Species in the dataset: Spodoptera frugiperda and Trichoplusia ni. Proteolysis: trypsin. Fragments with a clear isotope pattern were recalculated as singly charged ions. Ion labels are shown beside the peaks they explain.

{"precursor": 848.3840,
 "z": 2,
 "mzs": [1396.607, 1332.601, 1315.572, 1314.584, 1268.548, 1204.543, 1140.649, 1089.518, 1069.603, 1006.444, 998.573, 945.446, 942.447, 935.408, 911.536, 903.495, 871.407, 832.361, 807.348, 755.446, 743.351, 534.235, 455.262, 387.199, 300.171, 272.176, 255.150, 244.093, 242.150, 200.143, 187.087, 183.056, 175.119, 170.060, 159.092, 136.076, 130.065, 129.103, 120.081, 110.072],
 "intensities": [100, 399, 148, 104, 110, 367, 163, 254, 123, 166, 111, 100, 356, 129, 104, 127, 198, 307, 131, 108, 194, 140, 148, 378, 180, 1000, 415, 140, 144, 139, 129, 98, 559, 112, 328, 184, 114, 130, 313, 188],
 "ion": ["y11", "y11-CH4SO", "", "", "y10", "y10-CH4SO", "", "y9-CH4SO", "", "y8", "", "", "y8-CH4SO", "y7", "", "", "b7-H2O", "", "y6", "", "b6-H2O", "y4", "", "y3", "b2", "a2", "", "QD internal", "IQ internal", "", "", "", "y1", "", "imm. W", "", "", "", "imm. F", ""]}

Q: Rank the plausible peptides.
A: WIQDFAQC[Carbamidomethyl]IM[Oxidation]PDR
Confidence: 99%

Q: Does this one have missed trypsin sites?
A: No missed sites.

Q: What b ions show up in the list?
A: b2.

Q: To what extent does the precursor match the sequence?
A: The theoretical m/z is 848.3845, which gives an error of -0.6 ppm.